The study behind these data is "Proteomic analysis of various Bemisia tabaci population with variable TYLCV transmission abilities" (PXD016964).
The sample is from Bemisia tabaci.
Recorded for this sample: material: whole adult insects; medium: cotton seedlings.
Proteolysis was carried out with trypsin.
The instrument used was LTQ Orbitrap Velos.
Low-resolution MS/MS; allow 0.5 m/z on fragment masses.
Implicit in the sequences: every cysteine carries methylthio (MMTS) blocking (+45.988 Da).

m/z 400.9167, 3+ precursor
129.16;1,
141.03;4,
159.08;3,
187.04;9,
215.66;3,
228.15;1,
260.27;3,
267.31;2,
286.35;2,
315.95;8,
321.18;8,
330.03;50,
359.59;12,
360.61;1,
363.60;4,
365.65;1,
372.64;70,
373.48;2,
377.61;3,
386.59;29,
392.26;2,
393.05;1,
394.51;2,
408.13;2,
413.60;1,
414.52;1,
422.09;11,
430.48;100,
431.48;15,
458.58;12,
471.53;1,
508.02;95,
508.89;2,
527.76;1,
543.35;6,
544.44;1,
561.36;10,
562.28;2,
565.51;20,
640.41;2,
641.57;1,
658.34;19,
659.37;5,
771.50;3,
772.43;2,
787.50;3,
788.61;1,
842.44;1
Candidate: ADVKFPIAVLK (high)
PTMs: none | Molecular formula: C58H97N13O14 | Monoisotopic mass: 1199.7278 Da | Precursor mass error: +0.4 ppm | Matched intensity: 76% | Bonds covered: 9 of 10 | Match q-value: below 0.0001 | Organism: Bemisia tabaci | Order taken from the database: L10-K11
Labelled peaks: {"y2": 260.27, "y3": 359.59, "y4": 430.48, "y4^2+": 215.66, "y7": 787.50, "y7^2+": 394.51, "y8^2+": 458.58, "y9^2+": 508.02, "y10^2+": 565.51, "b2": 187.04, "b3": 286.35, "b5": 561.36, "b6": 658.34, "b6^2+": 330.03, "b7": 771.50, "b7^2+": 386.59, "b8^2+": 422.09, "a2": 159.08, "y3 M+1": 360.61, "y4 M+1": 431.48, "b5 M+1": 562.28, "b6 M+1": 659.37, "b7 M+1": 772.43, "y7 M+1": 788.61}